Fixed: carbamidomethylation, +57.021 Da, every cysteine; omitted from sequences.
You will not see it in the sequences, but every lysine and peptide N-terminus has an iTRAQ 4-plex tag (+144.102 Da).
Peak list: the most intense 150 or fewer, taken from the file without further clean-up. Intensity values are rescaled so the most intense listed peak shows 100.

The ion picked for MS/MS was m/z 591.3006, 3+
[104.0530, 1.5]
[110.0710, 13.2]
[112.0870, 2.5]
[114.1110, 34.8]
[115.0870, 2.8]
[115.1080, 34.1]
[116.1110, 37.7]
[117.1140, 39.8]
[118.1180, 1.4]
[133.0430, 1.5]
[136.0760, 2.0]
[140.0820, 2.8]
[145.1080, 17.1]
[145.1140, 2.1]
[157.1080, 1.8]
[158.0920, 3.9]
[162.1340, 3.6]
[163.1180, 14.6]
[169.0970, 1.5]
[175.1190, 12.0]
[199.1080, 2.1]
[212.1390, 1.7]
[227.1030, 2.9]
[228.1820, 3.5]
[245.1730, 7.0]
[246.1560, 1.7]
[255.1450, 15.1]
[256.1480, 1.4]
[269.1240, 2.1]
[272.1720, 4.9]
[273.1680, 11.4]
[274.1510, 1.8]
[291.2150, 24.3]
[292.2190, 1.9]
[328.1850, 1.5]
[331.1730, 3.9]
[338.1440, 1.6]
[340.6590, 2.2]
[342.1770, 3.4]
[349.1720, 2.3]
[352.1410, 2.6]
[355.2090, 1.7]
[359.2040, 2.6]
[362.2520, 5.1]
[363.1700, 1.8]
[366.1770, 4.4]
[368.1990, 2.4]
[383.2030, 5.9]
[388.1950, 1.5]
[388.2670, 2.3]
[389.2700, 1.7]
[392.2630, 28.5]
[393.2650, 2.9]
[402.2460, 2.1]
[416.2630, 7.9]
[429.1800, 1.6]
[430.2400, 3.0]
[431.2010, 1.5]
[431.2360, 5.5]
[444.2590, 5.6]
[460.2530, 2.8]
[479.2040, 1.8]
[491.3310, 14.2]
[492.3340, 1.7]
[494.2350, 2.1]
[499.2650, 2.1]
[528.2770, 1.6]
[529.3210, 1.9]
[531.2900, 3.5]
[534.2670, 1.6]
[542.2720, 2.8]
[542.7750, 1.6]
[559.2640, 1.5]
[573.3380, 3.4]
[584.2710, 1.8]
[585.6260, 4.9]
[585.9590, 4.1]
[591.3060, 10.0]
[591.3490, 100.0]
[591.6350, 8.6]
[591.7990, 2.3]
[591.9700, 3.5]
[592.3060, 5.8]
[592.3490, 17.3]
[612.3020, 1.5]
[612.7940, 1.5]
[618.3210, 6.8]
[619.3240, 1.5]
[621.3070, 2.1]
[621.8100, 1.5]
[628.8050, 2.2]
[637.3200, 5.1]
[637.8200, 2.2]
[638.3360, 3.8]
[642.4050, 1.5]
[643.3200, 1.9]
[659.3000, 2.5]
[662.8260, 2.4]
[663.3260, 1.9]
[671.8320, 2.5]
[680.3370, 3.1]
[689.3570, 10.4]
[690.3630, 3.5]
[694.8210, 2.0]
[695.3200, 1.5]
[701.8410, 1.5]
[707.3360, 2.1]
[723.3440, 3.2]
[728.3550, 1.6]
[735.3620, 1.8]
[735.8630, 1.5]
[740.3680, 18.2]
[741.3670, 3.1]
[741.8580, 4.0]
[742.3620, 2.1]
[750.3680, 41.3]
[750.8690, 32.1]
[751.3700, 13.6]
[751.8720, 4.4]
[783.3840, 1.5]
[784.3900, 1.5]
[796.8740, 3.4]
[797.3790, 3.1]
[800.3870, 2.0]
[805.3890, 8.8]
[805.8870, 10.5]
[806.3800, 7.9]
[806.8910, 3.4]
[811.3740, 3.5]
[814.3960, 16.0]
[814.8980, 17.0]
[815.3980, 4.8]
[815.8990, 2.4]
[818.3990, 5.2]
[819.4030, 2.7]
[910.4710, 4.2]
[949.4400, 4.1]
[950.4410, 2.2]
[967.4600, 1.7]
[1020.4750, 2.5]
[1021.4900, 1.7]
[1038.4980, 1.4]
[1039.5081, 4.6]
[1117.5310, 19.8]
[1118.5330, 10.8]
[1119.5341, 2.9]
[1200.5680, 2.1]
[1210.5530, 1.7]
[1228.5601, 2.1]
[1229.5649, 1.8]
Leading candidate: QPERPAMEASTASPR (99%)
Formula: C70[13C]3H122N23[15N]O25S
Monoisotopic mass: 1770.8805 Da
Precursor mass error: -0.3 ppm
Backbone bonds with an ion: 14 of 14
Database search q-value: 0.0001
From protein: Protein phosphatase 1, regulatory (inhibitor) subunit 2, pseudogene 5 (Ppp1r2-ps5, A0ABA7IW32)
Protein positions: 104-118
Precursor neutral mass: 1770.880 Da
Annotated peaks: 175.1190 [y1], 272.1720 [y2], 359.2040 [y3], 430.2400 [y4], 531.2900 [y5], 618.3210 [y6], 689.3570 [y7], 818.3990 [y8], 949.4400 [y9], 1020.4750 [y10], 1117.5310 [y11], 559.2640 [y11^2], 637.3200 [y12^2], 701.8410 [y13^2], 750.3680 [y14^2], 273.1680 [b1], 499.2650 [b3], 328.1850 [b4^2], 542.2720 [b8^2], 621.3070 [b10^2], 671.8320 [b11^2], 157.1080 [y1-H2O], 158.0920 [y1-NH3], 255.1450 [y2-NH3], 342.1770 [y3-NH3], 800.3870 [y8-H2O], 628.8050 [y12-NH3^2], 638.3360 [b4-NH3], 368.1990 [b5-NH3^2], 612.3020 [b10-H2O^2], 612.7940 [b10-NH3^2], 662.8260 [b11-H2O^2], 741.8580 [b13-H2O^2], 245.1730 [a1], 585.6260 [precursor-NH3^3], 383.2030 [internal-PER], 429.1800 [internal-PAME], 104.0530 [immonium M], 112.0870 [immonium R-NH3], 145.1080 [cleaved tag], 114.1110 [reporter ion], 115.1080 [reporter ion], 116.1110 [reporter ion], 117.1140 [reporter ion], 118.1180 [reporter ion isotope], 256.1480 [y2-NH3 isotope], 542.7750 [b8^2 isotope], 585.9590 [precursor-NH3^3 isotope], 619.3240 [y6 isotope], 621.8100 [b10^2 isotope], 637.8200 [y12^2 isotope], 663.3260 [b11-H2O^2 isotope], 690.3630 [y7 isotope], 742.3620 [b13-H2O^2 isotope], 750.8690 [y14^2 isotope], 751.3700 [y14^2 2nd isotope], 751.8720 [y14^2 3rd isotope], 819.4030 [y8 isotope], 950.4410 [y9 isotope], 1118.5330 [y11 isotope], 1119.5341 [y11 2nd isotope]

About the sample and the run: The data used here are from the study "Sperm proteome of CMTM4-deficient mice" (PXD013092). The sample derives from Mus musculus. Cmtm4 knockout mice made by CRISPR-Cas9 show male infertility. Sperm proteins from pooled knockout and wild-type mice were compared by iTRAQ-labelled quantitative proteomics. Cleaved with trypsin. The measurements were made on Q Exactive.